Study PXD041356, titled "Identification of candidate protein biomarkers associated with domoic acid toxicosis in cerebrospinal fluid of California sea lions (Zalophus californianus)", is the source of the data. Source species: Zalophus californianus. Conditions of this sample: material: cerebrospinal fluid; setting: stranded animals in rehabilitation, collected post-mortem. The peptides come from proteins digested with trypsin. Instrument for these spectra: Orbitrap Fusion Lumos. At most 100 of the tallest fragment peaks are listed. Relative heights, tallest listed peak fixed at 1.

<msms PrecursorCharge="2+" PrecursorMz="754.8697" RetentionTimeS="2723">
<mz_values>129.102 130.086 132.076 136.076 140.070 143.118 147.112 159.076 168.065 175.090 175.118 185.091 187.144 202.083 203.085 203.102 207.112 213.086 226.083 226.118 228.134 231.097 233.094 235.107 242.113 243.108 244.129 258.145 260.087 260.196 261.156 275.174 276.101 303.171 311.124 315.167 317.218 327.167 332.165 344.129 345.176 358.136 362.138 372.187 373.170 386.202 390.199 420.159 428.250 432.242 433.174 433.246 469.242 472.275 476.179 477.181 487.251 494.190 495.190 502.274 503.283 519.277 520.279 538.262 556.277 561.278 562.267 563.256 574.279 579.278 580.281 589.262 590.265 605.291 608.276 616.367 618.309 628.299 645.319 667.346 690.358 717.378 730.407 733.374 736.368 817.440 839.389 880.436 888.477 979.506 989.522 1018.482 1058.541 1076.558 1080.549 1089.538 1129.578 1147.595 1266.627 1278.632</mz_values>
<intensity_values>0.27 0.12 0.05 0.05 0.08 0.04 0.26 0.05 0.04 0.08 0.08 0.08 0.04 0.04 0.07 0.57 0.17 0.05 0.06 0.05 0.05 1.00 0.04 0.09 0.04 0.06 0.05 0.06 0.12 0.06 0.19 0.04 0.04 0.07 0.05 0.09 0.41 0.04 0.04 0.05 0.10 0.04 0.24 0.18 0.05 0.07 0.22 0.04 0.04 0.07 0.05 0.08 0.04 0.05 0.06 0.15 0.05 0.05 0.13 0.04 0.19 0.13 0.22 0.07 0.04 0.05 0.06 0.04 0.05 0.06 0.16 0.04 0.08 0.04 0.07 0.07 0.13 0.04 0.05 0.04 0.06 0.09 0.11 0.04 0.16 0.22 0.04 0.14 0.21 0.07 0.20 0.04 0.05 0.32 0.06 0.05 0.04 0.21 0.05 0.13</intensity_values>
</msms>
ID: TEMASTASNLIENK 0.99
Mods: none
Chemical formula: C61H105N17O25S
Theoretical neutral mass: 1507.7188 Da
Precursor error: +4.0 ppm
Matched intensity: 53%
Backbone bonds with an ion: 12 of 13
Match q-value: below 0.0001
Protein: Tyrosine-protein phosphatase non-receptor type substrate 1 isoform X1 (SIRPA, A0A6J2F6R2)
Location: 295-308
Observed mass: 1507.725 Da
Marked peaks:
- 129.102: y1-18
- 130.086: y1-17
- 147.112: y1
- 159.076: int. AS
- 175.090: int. MA-28
- 202.083: int. SN
- 203.085: int. MA
- 203.102: a2
- 213.086: b2-18
- 228.134: int. NL
- 231.097: b2
- 244.129: y2-17
- 261.156: y2
- 315.167: int. SNL
- 344.129: b3-18
- 362.138: b3
- 372.187: y3-18
- 373.170: y3-17
- 386.202: int. ASNL
- 390.199: y3
- 428.250: int. SNLI
- 433.174: b4
- 503.283: y4
- 616.367: y5
- 730.407: y6
- 817.440: y7
- 888.477: y8
- 989.522: y9
- 1058.541: y10-18
- 1076.558: y10
- 1129.578: y11-18
- 1147.595: y11
- 1278.632: y12